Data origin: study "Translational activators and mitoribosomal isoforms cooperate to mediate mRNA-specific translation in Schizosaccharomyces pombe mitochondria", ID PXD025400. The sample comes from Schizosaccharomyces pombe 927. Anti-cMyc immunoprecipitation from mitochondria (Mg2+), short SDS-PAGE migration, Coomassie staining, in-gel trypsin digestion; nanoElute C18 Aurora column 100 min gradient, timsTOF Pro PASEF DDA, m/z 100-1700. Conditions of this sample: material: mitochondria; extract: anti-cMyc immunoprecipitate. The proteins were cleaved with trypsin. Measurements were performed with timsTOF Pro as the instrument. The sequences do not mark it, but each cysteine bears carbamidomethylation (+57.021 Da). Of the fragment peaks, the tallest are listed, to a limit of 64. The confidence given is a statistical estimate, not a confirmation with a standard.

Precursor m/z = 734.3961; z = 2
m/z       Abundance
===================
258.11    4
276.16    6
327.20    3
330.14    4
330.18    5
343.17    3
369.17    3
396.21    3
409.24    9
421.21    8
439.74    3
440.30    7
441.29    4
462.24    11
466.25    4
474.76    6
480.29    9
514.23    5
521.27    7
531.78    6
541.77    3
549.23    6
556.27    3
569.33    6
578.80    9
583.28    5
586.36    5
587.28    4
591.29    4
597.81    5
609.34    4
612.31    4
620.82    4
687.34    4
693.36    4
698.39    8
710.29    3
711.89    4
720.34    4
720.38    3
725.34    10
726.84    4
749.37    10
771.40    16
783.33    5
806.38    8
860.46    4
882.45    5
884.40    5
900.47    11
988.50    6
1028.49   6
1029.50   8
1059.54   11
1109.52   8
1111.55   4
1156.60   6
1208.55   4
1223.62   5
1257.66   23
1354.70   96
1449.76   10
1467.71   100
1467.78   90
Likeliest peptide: LPTKEQYQAYVK
Reliability: almost certain
Other contenders: none in contention
Formula: C68H106N16O20
Monoisotopic mass: 1466.7769 Da
Cleavages seen: 9 of 11
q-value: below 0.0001
Protein match: Cytochrome c oxidase subunit 6, mitochondrial (cox6, Q9UTF6)
Residues: 110-121
Organism: Schizosaccharomyces pombe
Neutral mass: 1466.778 Da
Order taken from the database: Y10-K12
Annotation: [(327.20, "PTK internal"), (409.24, "y3"), (462.24, "QAYV internal"), (480.29, "y4"), (521.27, "b9-H2O 2+"), (549.23, "EQYQ internal"), (569.33, "b5"), (578.80, "y9 2+"), (620.82, "y10-NH3 2+"), (771.40, "y6"), (860.46, "b7"), (882.45, "y7-NH3"), (988.50, "b8"), (1028.49, "y8"), (1059.54, "b9"), (1156.60, "y9"), (1257.66, "y10"), (1354.70, "y11"), (1467.78, "prec")]